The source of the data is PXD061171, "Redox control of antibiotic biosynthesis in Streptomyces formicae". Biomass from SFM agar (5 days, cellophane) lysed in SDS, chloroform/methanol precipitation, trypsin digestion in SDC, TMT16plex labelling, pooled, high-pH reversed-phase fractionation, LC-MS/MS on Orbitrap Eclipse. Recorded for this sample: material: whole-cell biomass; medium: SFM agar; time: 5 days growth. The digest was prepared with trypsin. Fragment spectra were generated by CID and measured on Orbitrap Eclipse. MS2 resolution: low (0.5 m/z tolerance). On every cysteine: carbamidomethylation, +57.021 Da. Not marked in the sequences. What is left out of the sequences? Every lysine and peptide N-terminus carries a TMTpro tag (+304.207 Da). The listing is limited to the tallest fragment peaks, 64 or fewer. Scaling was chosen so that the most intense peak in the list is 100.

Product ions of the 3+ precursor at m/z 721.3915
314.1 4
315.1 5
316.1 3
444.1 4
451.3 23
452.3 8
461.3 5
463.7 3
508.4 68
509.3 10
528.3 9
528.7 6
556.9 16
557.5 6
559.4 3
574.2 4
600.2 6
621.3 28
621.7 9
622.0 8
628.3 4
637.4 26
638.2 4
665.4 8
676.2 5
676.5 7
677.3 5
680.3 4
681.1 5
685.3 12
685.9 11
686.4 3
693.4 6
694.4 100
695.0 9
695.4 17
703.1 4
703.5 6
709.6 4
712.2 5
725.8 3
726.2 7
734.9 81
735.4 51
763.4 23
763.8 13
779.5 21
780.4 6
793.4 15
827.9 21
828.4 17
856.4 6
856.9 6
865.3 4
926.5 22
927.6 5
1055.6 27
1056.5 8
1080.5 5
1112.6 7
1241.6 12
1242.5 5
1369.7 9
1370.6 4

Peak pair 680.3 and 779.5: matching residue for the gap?
The difference is 99.2, which corresponds to valine (V), residue mass 99.1.

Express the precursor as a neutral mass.
It is 2161.153 Da, since (m/z − 1.00728) × 3 gives that value.

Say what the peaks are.
451.3 y1
508.4 y2
637.4 y3
694.4 y4
793.4 y5
461.3 y6++
680.3 b3
779.5 b4
926.5 b5
1055.6 b6
528.3 b6++
1112.6 b7
556.9 b7++
1241.6 b8
621.3 b8++
1369.7 b9
685.3 b9++
734.9 b10++
763.4 b11++
827.9 b12++
856.4 b13++
452.3 y1 isotope
509.3 y2 isotope
638.2 y3 isotope
780.4 b4 isotope
927.6 b5 isotope
1056.5 b6 isotope
1242.5 b8 isotope
1370.6 b9 isotope

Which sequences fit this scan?
LFDVFEGEQVGEGK
Probability correct: 0.99

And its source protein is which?
Phenylalanine--tRNA ligase beta subunit (pheT, A0A291Q3X9), residues 781 to 794.

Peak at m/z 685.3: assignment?
m/z 685.3 corresponds to b9++, i.e. the first 9 residues (LFDVFEGEQ), charge 2+.